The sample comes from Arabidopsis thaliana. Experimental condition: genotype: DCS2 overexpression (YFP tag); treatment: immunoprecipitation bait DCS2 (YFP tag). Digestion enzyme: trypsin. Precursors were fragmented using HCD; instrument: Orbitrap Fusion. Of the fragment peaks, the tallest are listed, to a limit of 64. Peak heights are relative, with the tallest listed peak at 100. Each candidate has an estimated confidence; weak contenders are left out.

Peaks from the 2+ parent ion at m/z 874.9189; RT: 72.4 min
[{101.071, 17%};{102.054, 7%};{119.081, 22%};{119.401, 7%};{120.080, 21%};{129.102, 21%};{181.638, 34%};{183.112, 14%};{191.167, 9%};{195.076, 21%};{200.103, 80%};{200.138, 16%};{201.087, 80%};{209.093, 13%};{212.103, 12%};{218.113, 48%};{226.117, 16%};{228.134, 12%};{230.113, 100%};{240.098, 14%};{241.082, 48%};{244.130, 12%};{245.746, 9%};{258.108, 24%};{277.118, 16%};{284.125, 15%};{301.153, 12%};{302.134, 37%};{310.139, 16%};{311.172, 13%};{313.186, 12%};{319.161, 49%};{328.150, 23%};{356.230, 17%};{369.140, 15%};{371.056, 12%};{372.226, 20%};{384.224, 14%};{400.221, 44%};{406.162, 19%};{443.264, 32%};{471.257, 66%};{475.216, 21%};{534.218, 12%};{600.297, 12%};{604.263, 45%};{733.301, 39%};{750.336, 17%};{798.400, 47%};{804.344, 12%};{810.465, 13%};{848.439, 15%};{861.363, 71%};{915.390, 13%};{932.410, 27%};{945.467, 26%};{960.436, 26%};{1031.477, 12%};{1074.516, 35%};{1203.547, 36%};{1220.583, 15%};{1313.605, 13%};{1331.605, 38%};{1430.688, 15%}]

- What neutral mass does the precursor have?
  1747.823 Da, calculated as (m/z − 1.00728) × 2.

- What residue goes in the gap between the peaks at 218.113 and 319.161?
  Here the gap is 101.048, a match for threonine (T) with its residue mass of 101.048.

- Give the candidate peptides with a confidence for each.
  1. DKGVAPTEFEEQVTQA (confidence 99%)

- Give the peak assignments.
  101.071,Imm-Q
102.054,Imm-E
120.080,Imm-F
200.103,y2-H2O
201.087,y2-NH3
218.113,y2
226.117,b2-H2O
228.134,int. GVA
244.130,b2
284.125,b3-NH3
301.153,b3
302.134,y3-NH3
310.139,int. PTE-H2O
319.161,y3
328.150,int. PTE
356.230,int. KGVA
372.226,a4
400.221,b4
406.162,int. EFE
443.264,a5
471.257,b5
475.216,int. PTEF
534.218,int. FEEQ
604.263,int. PTEFE
733.301,int. PTEFEE
798.400,b8
945.467,b9
1074.516,b10
1203.547,b11
1313.605,b12-H2O
1331.605,b12
1430.688,b13

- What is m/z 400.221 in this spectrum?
  The ion at m/z 400.221 is b4, corresponding to the first 4 residues (DKGV), charge 1+.